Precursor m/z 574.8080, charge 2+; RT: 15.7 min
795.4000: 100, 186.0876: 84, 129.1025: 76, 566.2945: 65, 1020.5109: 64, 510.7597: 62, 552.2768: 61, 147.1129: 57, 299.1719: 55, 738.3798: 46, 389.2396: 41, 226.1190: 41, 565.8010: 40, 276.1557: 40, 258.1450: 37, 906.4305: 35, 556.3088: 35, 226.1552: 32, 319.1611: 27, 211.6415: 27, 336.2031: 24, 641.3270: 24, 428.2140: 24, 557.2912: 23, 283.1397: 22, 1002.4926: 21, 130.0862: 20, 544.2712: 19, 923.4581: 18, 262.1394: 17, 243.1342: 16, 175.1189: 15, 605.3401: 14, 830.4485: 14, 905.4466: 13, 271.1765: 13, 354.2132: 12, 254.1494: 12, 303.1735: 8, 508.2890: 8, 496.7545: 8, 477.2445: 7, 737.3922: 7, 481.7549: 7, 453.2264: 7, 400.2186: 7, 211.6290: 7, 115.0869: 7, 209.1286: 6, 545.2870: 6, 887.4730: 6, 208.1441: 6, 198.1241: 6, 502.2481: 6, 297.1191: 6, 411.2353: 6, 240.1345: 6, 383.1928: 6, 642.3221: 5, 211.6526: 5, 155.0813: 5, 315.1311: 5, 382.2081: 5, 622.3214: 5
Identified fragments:
795.4000  y8
186.0876  int QG
129.1025  y1-H2O
566.2945  precursor-NH3^2+
1020.5109  y10
510.7597  y10^2+
147.1129  y1
738.3798  y7
226.1190  int PQ
565.8010  precursor-H2O^2+
906.4305  y9-NH3
226.1552  b2
319.1611  y3
336.2031  b3-H2O
641.3270  y6
283.1397  int PQG
1002.4926  b10
130.0862  y1-NH3
544.2712  y5
923.4581  y9
262.1394  y2
605.3401  b6
830.4485  b8
905.4466  y9-H2O
354.2132  b3
303.1735  b6^2+
508.2890  b5
477.2445  int PQGPP
453.2264  y9-H2O^2+
209.1286  b2-NH3
887.4730  b9
208.1441  b2-H2O
198.1241  int PQ-CO
502.2481  y10-NH3^2+
411.2353  b4
155.0813  int GP
What it could be: {"KPQGPPPQGDK": "99%"}
Elemental formula: C50H81N15O16; Calculated mass: 1147.5986 Da; Cleavages seen: 9 of 10; Order not shown by the fragments: P7-Q8

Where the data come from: Sample from Homo sapiens. Experimental condition: material: stimulated saliva; extract: LysC and trypsin digest; method: nano-LC C18 reversed phase, Q Exactive HF, top12 DDA HCD. Ion dissociation was performed by HCD.